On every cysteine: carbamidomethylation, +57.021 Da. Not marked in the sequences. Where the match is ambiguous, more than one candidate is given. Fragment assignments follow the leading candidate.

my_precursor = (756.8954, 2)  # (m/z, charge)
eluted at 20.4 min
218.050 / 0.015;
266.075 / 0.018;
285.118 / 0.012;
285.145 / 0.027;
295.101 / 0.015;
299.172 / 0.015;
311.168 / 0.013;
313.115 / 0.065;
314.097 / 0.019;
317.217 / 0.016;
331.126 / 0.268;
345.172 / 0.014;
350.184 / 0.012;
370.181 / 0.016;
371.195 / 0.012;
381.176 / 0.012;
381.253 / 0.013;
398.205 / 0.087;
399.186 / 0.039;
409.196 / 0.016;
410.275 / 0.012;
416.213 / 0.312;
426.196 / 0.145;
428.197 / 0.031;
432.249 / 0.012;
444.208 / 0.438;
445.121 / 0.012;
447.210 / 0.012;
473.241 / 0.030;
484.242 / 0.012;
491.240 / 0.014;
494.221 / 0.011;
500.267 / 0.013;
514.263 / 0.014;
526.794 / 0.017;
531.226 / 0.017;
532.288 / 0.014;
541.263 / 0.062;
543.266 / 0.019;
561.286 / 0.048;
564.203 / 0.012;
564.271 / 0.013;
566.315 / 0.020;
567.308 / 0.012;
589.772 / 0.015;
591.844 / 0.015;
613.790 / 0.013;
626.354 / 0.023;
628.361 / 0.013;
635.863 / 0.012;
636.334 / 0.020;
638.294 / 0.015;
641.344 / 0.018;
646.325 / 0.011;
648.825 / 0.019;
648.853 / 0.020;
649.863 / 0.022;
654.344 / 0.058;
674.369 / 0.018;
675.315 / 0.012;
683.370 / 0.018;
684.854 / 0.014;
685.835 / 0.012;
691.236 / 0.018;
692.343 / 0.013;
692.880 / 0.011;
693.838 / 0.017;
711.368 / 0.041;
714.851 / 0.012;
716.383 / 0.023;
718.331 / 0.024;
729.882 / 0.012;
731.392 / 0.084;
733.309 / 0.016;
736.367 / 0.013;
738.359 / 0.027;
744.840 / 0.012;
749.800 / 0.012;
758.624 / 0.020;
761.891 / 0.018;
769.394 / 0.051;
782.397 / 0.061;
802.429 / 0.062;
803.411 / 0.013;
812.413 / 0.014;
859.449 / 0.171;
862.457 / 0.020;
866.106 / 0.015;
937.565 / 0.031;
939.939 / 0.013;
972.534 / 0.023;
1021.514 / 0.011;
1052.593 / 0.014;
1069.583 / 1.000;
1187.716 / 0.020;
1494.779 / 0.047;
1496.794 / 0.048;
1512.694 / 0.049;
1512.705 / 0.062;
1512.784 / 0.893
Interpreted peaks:
- internal IGAG, 299.172
- b4-H2O, 313.115
- y3, 317.217
- b4, 331.126
- a5, 416.213
- b5-H2O, 426.196
- y4, 432.249
- b5, 444.208
- b6, 541.263
- y5, 561.286
- y12++, 591.844
- b7-H2O, 636.334
- y14++, 648.853
- b7, 654.344
- y6, 674.369
- a8, 683.370
- b8, 711.368
- y7, 731.392
- b9, 782.397
- y8, 802.429
- y9, 859.449
- y10, 972.534
- y11, 1069.583
- p, 1512.784
First choice: SEGGLPIGAGLEDLGK
Est. probability: 99%
Modified residues: none; Error: -4.6 ppm; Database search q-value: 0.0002; Taxon: Akkermansia muciniphila; Neutral mass: 1511.776 Da; Stretches of unproven order: S1-E2, L14-K16

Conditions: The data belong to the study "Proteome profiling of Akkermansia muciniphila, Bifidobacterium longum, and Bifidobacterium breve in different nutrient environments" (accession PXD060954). This one is from Akkermansia muciniphila ATCC BAA-835. Recorded for this sample: strain: ATCC BAA-835; treatment: monoculture; medium: BHI base medium; material: cell pellet; time: 24 h. Protease: trypsin. Instrument = timsTOF Pro.